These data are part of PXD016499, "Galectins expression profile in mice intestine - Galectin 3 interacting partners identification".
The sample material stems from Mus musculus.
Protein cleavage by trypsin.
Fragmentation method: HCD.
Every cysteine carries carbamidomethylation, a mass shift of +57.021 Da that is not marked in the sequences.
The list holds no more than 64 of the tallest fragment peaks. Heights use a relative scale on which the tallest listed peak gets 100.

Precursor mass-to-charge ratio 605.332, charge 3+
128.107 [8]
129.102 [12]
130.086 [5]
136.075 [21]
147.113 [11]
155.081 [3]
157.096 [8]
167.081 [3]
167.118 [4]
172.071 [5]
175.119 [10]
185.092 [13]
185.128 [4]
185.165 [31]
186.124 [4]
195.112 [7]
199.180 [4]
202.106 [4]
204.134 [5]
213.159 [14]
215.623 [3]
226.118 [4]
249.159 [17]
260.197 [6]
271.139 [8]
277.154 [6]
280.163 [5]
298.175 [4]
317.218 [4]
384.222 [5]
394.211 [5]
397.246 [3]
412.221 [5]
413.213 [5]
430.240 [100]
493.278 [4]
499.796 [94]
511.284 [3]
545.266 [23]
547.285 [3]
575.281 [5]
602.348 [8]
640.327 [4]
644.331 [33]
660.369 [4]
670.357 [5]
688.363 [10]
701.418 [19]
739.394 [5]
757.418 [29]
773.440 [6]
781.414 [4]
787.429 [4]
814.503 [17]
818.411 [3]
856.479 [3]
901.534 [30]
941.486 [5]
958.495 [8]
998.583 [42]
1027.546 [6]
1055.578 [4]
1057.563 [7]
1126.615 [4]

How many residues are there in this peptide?
18 residues long.

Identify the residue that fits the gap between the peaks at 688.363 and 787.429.
The gap equals 99.066 and corresponds to valine (V), which has a residue mass of 99.068.

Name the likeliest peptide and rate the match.
LYSGPGIVGNVLVDPSAR
How sure: 99%

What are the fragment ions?
430.240 (y4) | 644.331 (y6) | 757.418 (y7) | 545.266 (y5) | 136.075 (immonium Y) | 249.159 (a2) | 185.092 (PS internal) | 129.102 (VG-CO internal) | 175.119 (y1) | 688.363 (b7) | 271.139 (VGN internal) | 958.495 (b10) | 157.096 (VG internal) | 1057.563 (b11) | 1027.546 (y10) | 277.154 (b2) | 575.281 (b6) | 413.213 (y4-NH3) | 670.357 (b7-H2O) | 384.222 (IVGN internal) | 172.071 (GN internal) | 787.429 (b8) | 660.369 (a7) | 1126.615 (y11) | 215.623 (y4^2) | 155.081 (GP internal) | 856.479 (y8) | 547.285 (a6) | 167.081 (PS-H2O internal)
Probably co-isolated: VLPSIVNEVLK (2+), giving 147.113 (y1) | 213.159 (b2) | 260.197 (y2) | 397.246 (b4) | 602.348 (y5) | 701.418 (y6) | 814.503 (y7) | 901.534 (y8) | 998.583 (y9)